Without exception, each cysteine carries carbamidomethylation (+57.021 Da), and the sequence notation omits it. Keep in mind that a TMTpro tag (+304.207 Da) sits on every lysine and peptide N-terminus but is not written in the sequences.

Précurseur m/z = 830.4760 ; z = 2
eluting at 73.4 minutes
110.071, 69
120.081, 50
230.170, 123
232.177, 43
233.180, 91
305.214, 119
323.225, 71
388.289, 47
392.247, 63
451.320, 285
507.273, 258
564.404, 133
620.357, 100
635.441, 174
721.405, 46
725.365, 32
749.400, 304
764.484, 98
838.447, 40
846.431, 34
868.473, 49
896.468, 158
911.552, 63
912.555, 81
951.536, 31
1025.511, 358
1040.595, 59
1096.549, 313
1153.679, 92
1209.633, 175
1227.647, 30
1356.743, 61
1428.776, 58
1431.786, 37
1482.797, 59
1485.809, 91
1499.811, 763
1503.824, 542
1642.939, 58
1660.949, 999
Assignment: SDLEFEALK (confidence 99%)
Theoretical neutral mass: 1658.9376 Da | Precursor error: -0.1 ppm | Backbone bonds with an ion: 8 of 8 | Protein match: WD repeat-containing protein 44 (Wdr44, Q9R037) | Residues: 254-262 | Protein's organism: Rattus norvegicus | Precursor neutral mass: 1658.937 Da
Peak assignments: 451.320 -> y1, 564.404 -> y2, 635.441 -> y3, 764.484 -> y4, 911.552 -> y5, 1040.595 -> y6, 1153.679 -> y7, 392.247 -> b1, 507.273 -> b2, 620.357 -> b3, 749.400 -> b4, 896.468 -> b5, 1025.511 -> b6, 1096.549 -> b7, 1209.633 -> b8, 721.405 -> a4, 868.473 -> a5, 120.081 -> imm(F), 305.214 -> tag ion

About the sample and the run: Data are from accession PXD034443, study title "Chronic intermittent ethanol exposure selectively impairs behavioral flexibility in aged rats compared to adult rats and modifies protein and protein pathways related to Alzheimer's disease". Organism(s): Rattus norvegicus. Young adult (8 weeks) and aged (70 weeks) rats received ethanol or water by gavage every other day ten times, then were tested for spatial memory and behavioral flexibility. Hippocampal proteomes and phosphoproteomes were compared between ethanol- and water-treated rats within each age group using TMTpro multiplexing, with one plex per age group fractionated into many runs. Sample conditions: material: hippocampus; time: aged (70 weeks old at start); tmt mix: ethanol gavage and water gavage rats; fraction: 21. Digestion was done with trypsin. Instrument: Q Exactive HF.